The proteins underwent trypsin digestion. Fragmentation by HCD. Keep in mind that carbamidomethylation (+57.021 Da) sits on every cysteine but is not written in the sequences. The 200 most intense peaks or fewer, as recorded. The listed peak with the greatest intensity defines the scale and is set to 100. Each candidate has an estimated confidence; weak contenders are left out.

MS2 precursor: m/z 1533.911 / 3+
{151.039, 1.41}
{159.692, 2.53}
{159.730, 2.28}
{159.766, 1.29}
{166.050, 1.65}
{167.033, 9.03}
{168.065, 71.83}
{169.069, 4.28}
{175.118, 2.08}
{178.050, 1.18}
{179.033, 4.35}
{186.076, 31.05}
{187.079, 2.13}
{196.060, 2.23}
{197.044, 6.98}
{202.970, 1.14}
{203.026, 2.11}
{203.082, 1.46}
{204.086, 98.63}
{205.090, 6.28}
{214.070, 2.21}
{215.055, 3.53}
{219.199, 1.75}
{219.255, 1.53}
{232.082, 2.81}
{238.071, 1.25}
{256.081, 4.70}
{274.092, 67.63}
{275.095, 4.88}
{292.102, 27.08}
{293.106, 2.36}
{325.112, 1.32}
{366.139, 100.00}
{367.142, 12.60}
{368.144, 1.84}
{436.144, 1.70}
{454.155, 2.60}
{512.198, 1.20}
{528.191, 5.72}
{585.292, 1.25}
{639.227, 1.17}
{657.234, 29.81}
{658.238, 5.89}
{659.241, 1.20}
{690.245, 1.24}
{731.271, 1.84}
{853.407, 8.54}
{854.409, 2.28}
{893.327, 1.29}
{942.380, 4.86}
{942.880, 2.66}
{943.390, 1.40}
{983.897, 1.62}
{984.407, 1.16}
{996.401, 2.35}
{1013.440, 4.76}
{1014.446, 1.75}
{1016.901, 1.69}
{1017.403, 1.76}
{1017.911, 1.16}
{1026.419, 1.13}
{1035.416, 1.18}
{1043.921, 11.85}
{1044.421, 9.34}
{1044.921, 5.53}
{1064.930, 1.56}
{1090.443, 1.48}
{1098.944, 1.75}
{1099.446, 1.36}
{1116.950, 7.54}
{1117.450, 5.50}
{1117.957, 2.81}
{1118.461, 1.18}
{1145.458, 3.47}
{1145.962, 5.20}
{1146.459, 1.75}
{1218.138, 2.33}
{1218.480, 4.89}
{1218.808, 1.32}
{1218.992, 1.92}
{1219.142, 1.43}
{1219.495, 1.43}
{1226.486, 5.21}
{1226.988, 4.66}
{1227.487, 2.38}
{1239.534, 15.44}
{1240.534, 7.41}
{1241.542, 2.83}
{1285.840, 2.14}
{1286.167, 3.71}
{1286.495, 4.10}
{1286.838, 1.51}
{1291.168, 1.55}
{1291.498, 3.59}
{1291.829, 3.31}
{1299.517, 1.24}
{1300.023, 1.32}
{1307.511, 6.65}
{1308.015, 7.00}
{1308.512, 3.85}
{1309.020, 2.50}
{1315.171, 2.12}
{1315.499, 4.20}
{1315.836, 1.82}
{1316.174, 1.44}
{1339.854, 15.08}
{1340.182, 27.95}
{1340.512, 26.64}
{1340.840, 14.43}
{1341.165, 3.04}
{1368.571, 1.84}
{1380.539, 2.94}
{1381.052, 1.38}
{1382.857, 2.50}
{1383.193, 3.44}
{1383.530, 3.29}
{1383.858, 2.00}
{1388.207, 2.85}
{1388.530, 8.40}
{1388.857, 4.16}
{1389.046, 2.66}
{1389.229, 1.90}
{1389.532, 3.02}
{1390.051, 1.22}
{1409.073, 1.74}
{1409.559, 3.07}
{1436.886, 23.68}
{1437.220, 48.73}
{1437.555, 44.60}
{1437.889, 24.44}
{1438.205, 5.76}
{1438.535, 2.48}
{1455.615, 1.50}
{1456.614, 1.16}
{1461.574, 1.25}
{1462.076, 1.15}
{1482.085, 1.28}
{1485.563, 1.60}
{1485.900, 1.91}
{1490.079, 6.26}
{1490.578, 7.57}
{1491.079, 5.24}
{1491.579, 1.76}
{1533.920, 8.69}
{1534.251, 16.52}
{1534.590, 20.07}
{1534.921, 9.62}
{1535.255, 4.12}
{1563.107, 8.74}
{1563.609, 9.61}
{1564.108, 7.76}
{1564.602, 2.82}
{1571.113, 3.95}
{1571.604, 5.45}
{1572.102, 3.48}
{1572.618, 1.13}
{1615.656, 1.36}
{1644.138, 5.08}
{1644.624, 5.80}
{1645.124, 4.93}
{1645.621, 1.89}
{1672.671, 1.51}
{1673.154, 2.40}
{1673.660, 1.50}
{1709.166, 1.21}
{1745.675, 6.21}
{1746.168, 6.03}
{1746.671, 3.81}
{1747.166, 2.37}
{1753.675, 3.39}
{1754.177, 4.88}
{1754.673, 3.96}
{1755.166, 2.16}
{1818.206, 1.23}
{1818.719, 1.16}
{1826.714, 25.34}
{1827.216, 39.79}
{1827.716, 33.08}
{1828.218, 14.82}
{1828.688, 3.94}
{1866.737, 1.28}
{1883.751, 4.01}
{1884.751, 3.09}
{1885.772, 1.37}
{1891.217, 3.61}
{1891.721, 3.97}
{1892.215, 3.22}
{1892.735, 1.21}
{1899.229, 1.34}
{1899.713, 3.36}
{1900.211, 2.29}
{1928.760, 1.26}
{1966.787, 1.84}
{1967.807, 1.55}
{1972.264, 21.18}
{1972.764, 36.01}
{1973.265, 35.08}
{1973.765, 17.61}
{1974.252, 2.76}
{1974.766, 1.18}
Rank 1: GPN[+2715.9626]CSEPECPGNCHLR
ID confidence: 0.90
Molecular formula: C177H283N33O102S3
Intensity explained: 47%
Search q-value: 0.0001
Annotated peaks:
mz,ion
168.07,HexNAc-2H2O
169.07,HexNAc-2H2O isotope
175.12,y1
186.08,HexNAc-H2O
187.08,HexNAc-H2O isotope
204.09,HexNAc
205.09,HexNAc isotope
274.09,NeuAc-H2O
275.10,NeuAc-H2O isotope
292.10,NeuAc
293.11,NeuAc isotope
366.14,HexHexNAc
367.14,HexHexNAc isotope
368.14,HexHexNAc 2nd isotope
512.20,HexHexNAcFuc
528.19,Hex2HexNAc
585.29,y4
657.23,HexHexNAcNeuAc
658.24,HexHexNAcNeuAc isotope
659.24,HexHexNAcNeuAc 2nd isotope
853.41,y7
854.41,y7 isotope
942.38,Y0++
942.88,Y0++ isotope
996.40,y8-NH3
1013.44,y8
1014.45,y8 isotope
1043.92,Y1++
1044.42,Y1++ isotope
1044.92,Y1++ 2nd isotope
1116.95,Y1+Fuc++
1117.45,Y1+Fuc++ isotope
1117.96,Y1+Fuc++ 2nd isotope
1118.46,Y1+Fuc++ 3rd isotope
1145.46,Y2++
1145.96,Y2++ isotope
1146.46,Y2++ 2nd isotope
1226.49,Y3++
1226.99,Y3++ isotope
1227.49,Y3++ 2nd isotope
1239.53,y10
1240.53,y10 isotope
1241.54,y10 2nd isotope
1307.51,Y4++
1308.02,Y4++ isotope
1308.51,Y4++ 2nd isotope
1309.02,Y4++ 3rd isotope
1368.57,y11
1388.53,Y5++
1455.62,y12
1456.61,y12 isotope
1615.66,y13
1826.71,y15
1827.72,y15 isotope
1883.75,Y0
1884.75,Y0 isotope